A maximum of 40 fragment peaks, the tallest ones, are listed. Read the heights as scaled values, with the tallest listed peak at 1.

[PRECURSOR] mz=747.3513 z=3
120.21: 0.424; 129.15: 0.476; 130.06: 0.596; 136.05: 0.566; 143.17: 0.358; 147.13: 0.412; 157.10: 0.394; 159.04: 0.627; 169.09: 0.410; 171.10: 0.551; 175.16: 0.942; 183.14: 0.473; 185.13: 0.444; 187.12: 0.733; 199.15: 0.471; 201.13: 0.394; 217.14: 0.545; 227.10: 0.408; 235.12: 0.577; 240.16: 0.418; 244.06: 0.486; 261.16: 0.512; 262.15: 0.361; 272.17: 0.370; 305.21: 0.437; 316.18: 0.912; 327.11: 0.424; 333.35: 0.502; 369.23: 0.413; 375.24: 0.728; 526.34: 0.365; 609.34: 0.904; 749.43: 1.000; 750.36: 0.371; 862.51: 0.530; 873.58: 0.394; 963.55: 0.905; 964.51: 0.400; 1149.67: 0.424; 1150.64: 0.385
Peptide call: no reliable match

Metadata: The sample was obtained from Mus musculus. For these measurements the instrument was Orbitrap Fusion Lumos. Fragment tolerance: 0.5 m/z.